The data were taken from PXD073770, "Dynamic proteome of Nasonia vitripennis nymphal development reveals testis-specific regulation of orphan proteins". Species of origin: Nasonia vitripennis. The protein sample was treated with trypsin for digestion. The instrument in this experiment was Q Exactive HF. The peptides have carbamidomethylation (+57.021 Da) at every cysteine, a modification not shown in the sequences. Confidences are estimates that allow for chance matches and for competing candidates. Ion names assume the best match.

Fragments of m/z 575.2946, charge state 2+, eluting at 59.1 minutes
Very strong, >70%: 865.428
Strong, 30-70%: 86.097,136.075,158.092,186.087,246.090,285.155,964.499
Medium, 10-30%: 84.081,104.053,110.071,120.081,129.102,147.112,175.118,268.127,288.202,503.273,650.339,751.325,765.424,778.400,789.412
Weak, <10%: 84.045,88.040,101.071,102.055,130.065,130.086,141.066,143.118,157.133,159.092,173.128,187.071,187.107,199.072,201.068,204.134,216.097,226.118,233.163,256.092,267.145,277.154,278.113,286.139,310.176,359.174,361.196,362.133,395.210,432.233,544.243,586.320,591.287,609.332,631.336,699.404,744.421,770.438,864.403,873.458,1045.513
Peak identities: imm Q-NH3 (84.045) | imm Q (101.071) | imm F (120.081) | a2 (158.092) | imm W (159.092) | y1 (175.118) | b2 (186.087) | int(VS) (187.107) | int(SQ) (216.097) | b3-H2O (267.145) | b3-NH3 (268.127) | b3 (285.155) | y2 (361.196) | y3 (432.233) | y4 (503.273) | y5 (650.339) | y6 (778.400) | y7 (865.428) | y8 (964.499)
Interpretation: NAVSQFAAWR, secure, 99%
Mods: none | Formula: C52H76N16O14 | Error: +1.7 ppm | Explained intensity: 47% | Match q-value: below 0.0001 | Stretches of unproven order: N1-A2